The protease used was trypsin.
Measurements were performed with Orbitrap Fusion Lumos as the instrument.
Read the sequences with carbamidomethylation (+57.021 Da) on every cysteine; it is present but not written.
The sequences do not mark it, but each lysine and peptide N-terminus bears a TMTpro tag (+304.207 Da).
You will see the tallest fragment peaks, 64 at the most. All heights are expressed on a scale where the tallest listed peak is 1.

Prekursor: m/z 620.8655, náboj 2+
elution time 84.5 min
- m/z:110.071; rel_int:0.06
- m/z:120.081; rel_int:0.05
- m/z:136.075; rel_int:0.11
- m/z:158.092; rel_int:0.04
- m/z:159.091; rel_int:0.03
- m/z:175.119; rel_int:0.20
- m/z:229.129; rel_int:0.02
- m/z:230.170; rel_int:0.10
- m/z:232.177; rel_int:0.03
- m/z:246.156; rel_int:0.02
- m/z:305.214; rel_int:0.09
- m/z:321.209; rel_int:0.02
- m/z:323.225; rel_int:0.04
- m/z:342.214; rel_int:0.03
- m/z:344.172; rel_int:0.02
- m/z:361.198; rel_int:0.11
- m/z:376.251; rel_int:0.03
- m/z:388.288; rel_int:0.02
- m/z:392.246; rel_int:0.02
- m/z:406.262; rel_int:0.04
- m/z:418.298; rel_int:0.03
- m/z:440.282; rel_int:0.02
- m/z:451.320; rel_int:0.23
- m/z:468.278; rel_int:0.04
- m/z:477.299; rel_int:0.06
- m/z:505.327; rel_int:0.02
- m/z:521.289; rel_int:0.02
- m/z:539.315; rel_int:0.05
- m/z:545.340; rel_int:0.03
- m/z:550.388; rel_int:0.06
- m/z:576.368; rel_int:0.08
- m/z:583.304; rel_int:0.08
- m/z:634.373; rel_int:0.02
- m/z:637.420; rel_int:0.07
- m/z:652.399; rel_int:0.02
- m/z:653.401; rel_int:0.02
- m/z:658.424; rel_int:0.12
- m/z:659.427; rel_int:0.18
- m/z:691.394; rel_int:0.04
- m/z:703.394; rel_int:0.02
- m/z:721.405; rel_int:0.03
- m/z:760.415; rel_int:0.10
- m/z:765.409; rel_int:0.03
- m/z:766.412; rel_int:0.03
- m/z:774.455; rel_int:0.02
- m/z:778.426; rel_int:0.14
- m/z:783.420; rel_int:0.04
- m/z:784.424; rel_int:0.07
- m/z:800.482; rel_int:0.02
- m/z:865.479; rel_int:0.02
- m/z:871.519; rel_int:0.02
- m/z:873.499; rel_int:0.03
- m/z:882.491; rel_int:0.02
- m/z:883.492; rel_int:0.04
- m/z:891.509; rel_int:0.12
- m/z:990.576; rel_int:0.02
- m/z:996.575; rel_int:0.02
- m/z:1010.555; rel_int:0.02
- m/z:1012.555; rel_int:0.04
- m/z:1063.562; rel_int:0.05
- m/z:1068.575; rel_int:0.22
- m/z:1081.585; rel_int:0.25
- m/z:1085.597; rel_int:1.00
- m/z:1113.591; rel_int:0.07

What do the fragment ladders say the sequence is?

The precursor at m/z 620.8655, charge 2+, has a neutral mass of 1239.716 Da.

y fragments, read from the C-terminus, starting with one water and one proton (19.018):
y1 175.119: +156.101 = R
y2 246.156: +71.037 = A
y 545.340: +299.184 = a stretch of undetermined residues
y 658.424: +113.084 = L/I
Gap between the last y ion and the whole peptide (MH+): 582.30 = a gap that fits D + Y, or F + M, or M + M(+15.99), after taking off the terminal +304.21 (order open)

b ladder as read from the N-terminus, with a proton (1.007) as the base:
b1 468.278: +467.271 = Y with the terminal +304.21
b2 583.304: +115.026 = D
b4 783.420: +200.116 = a gap that fits L/I + S, or T + V (order open)
b5 882.491: +99.071 = V
Last b ion to MH+ minus water: 340.22 = a stretch of undetermined residues

Joining the ladders at b 783.420 and y 545.340: 87.03 = S
Joining the ladders at b 882.491 and y 246.156: 113.08 = L/I

The matching sequence is YDLSVLAR, which has a calculated mass of 1239.715 Da. The masses do not tell L from I, so that choice is not read from the ladders.

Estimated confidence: very strong, 99%
Annotation: 175.12 is y1; 246.16 is y2; 545.34 is y5; 658.42 is y6; 468.28 is b1; 583.30 is b2; 783.42 is b4; 882.49 is b5; 158.09 is y1-17; 229.13 is y2-17; 342.21 is y3-17; 765.41 is b4-18; 440.28 is a1; 136.08 is immonium Y; 305.21 is cleaved tag